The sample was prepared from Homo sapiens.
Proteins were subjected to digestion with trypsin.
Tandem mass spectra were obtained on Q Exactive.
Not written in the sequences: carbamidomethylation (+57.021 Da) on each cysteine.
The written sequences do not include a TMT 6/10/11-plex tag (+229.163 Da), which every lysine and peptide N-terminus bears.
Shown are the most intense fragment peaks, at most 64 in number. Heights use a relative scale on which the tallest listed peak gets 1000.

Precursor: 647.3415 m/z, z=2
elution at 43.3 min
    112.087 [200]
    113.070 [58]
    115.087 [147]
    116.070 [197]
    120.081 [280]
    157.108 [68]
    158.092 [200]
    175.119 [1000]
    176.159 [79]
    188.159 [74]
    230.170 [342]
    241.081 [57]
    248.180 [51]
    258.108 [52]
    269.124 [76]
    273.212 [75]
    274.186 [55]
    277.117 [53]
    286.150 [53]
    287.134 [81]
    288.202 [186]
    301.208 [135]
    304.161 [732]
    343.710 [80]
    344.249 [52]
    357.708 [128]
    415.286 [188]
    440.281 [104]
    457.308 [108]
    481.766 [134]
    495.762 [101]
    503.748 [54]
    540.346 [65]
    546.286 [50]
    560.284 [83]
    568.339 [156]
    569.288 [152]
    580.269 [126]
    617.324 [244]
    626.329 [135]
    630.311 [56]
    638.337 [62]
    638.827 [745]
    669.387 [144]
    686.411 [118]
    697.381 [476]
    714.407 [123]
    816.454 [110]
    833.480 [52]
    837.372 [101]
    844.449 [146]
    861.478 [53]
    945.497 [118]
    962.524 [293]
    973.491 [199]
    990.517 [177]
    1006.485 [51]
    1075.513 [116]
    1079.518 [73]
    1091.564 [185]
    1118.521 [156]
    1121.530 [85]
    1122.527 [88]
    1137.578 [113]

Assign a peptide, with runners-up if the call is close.
ARQEFEER
Confidence: confident, 99%

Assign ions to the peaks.
175.119  y1
638.827  p-17^2
304.161  y2
697.381  b4-17
230.170  cleaved tag
962.524  a6
120.081  imm F
112.087  imm R-17
158.092  y1-17
973.491  b6-17
990.517  b6
568.339  b3-17
844.449  b5-17
301.208  b1
357.708  b4^2
580.269  y4
714.407  b4
686.411  a4
457.308  b2
440.281  b2-17
837.372  y6
495.762  b6^2
560.284  b7^2
287.134  y2-17
273.212  a1
157.108  y1-18
638.337  p-18^2
861.478  b5
286.150  y2-18
277.117  internal-EF
833.480  a5
258.108  internal-QE

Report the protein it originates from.
Structural maintenance of chromosomes protein 1A (SMC1A, Q14683), residues 346 to 353.

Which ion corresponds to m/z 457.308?
The peak at m/z 457.308 is assigned to b2, which represents the first 2 residues (AR), charge 1+.

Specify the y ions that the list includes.
y1, y2, y4 and y6.